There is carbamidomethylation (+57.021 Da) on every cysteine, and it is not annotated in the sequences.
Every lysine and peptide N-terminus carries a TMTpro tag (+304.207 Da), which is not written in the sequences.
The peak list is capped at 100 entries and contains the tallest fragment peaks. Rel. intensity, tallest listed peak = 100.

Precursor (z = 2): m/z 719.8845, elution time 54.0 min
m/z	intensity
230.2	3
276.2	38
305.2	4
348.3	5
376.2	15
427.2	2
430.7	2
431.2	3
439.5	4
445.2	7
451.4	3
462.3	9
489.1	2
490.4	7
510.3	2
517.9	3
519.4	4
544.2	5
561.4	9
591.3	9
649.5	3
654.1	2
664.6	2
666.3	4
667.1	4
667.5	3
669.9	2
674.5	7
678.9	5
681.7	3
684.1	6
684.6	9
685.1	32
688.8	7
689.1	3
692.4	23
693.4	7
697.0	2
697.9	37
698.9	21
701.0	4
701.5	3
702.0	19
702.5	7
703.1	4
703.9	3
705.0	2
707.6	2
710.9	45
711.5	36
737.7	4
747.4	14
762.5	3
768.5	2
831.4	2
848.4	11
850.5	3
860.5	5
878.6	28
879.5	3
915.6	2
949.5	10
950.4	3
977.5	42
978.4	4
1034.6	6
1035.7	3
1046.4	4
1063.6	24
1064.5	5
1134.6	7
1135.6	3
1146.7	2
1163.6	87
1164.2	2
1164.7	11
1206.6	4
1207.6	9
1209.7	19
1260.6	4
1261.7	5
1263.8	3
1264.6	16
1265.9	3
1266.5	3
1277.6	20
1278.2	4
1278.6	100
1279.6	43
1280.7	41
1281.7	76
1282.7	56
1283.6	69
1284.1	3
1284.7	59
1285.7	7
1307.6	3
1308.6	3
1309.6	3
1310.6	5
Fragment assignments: y2 +TR = 276.2 | y5 +VGE = 561.4 | y6 +W = 747.4 | y7 +T = 848.4 | y8 +T = 949.5 | y9 +N = 1063.6 | b1 +A = 376.2 | b2 +N = 490.4 | b3 +T = 591.3 | b4 +T = 692.4 | b5 +W = 878.6 | b6 +V = 977.5 | b7 +G = 1034.6 | b8 +E = 1163.6 | b9 +T = 1264.6 | y4-NH3 = 445.2 | y7-NH3 = 831.4 | b4-H2O = 674.5 | b5-H2O = 860.5 | a1 = 348.3 | a5 = 850.5 | y4 or a2 = 462.3 | prec-H2O++ = 710.9 | b4 iso1 = 693.4 | b5 iso1 = 879.5 | y8 iso1 = 950.4 | b6 iso1 = 978.4 | b7 iso1 = 1035.7 | y9 iso1 = 1064.5
Assignment: ANTTWVGETR
Reliability: firm
Formula: C56[13C]7H100N16[15N]2O20; Calculated mass: 1437.7537 Da; Explained intensity: 34%; Cleavages seen: 9 of 9; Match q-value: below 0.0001; Species: Streptomyces formicae; Neutral mass: 1437.754 Da

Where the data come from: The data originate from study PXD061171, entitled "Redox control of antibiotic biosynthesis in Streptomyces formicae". Organism(s): Streptomyces formicae. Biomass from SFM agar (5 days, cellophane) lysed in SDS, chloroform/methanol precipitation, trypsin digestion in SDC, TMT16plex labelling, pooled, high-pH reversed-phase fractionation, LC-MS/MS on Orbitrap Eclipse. Sample conditions: material: whole-cell biomass; medium: SFM agar; time: 5 days growth. Proteolytic enzyme: trypsin. Acquisition details: instrument Orbitrap Eclipse, fragmentation CID. Fragments were measured at unit resolution, so match them within 0.5 m/z.